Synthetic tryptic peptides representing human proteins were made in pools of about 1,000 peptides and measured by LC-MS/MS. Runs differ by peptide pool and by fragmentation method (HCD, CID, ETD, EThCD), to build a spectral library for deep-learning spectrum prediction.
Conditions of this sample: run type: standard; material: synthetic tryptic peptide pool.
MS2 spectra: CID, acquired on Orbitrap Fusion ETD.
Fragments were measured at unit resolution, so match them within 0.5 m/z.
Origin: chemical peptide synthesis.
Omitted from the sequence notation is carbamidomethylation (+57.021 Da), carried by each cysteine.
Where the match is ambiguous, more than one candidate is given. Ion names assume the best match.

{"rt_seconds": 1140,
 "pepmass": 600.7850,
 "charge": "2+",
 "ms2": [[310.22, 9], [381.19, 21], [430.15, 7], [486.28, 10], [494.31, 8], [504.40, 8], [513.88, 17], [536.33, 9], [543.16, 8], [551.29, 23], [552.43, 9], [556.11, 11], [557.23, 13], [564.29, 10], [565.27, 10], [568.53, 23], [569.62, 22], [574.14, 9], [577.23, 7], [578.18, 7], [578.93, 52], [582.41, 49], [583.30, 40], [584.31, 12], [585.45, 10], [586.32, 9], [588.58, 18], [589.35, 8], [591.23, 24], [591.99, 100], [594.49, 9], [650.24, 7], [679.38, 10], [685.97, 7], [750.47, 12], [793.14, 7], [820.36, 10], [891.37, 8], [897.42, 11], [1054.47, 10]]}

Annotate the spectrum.
310.22  y2
381.19  y3
494.31  y4
551.29  y5
679.38  y6
750.47  y7
897.42  y8
513.88  y9++
557.23  y10++
650.24  b6
820.36  b8
891.37  b9
1054.47  b10
591.99  parent-H2O++
552.43  y5 iso1

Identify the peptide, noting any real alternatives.
1. SSEM[+15.9949]AQGLAYK 0.90

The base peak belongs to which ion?
At m/z 591.99 the ion is parent-H2O++, which denotes the whole peptide after loss of water.

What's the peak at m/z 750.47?
m/z 750.47 is due to y7, that is, the last 7 residues (AQGLAYK), charge 1+.